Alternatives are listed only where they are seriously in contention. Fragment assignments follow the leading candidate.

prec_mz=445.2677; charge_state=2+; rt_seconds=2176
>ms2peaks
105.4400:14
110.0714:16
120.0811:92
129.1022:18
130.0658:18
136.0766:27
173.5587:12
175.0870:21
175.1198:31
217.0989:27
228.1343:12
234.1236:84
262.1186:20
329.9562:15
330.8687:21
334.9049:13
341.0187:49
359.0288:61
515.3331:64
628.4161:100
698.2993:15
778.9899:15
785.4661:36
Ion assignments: 120.0811: imm(F), 175.1198: y1, 228.1343: internal LN, 234.1236: a2, 262.1186: b2, 515.3331: y4, 628.4161: y5
Top candidate: NFLNLLR (prob. 0.85); else other (prob. 0.15)
Elemental formula: C41H68N12O10; Precursor error: +3.0 ppm; Share of listed intensity explained: 52%; Precursor neutral mass: 888.521 Da

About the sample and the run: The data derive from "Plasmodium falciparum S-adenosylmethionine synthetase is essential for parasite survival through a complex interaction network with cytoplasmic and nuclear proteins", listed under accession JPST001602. The sample: organism: Plasmodium falciparum; strain: NF54; extract: streptavidin pull-down of biotinylated proteins; method: nanoLC-MS/MS Orbitrap Exploris 480 DDA positive mode. Digestion of the proteins employed trypsin. Fragmentation: HCD.